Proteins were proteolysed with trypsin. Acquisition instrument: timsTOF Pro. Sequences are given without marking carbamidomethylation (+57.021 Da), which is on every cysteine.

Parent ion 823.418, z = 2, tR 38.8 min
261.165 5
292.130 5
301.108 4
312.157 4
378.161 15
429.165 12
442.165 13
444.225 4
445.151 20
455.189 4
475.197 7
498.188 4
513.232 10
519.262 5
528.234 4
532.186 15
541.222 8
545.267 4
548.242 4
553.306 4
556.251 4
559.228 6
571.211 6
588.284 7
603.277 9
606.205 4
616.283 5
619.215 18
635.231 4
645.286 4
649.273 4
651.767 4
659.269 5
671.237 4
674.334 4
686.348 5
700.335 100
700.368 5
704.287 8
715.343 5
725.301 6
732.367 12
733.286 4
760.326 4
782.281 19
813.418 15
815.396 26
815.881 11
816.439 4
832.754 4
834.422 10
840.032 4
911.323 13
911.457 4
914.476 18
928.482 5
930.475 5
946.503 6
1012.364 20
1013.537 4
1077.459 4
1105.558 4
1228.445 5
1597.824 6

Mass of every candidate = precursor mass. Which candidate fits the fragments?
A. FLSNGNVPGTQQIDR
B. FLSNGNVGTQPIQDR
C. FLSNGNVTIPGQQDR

C
Looking at matched b and y ions, we get 5 for A, 5 for B and 9 for C.

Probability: 0.99
Peaks accounted for:
mz,ion
261.165,b2
444.225,b4-H2O
519.262,b5
603.277,y5
616.283,b6-NH3
700.335,y6
715.343,b7-NH3
732.367,b7
813.418,y7
815.396,b8-H2O
914.476,y8
928.482,b9-H2O
946.503,b9
1013.537,y9